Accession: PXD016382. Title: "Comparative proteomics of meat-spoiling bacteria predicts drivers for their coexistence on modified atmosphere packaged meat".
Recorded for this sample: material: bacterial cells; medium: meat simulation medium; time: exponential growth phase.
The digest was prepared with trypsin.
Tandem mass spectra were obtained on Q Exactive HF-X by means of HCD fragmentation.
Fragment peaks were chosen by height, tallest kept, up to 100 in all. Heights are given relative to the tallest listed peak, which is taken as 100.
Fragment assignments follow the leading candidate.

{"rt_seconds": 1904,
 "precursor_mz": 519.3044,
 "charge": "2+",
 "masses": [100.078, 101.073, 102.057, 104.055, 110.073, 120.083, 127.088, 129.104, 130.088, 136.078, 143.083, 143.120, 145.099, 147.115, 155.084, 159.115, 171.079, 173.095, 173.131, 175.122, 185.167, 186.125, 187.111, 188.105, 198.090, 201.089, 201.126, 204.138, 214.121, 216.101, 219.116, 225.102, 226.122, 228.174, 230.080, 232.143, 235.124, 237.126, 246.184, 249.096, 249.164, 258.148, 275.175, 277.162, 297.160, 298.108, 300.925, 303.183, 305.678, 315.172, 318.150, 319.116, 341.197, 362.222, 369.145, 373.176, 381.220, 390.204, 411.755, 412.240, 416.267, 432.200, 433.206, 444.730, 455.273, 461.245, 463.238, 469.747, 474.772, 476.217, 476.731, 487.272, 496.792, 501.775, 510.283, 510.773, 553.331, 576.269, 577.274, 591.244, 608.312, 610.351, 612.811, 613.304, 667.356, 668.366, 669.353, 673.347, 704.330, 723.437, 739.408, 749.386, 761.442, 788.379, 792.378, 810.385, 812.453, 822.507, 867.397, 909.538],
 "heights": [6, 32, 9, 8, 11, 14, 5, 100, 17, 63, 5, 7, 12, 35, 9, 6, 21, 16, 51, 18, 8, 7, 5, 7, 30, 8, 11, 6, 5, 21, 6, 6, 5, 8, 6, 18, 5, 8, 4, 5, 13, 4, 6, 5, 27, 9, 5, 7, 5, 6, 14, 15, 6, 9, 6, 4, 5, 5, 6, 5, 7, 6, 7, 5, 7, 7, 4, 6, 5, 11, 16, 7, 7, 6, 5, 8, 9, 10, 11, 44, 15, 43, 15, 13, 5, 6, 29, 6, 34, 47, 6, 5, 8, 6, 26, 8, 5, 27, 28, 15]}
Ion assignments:
- 175.122: y1 +R
- 303.183: y2 +Q
- 416.267: y3 +I
- 553.331: y4 +H
- 610.351: y5 +G
- 305.678: y5++
- 723.437: y6 +L
- 362.222: y6++
- 822.507: y7 +V
- 411.755: y7++
- 909.538: y8 +S
- 455.273: y8++
- 216.101: b2 +[+57.0215]-AS
- 315.172: b3 +V
- 198.090: b2-H2O
- 297.160: b3-H2O
- 101.073: a1
- 188.105: a2
- 110.073: H immonium
Sequence: [+57.0215]-ASVLGHIQR, probability 80%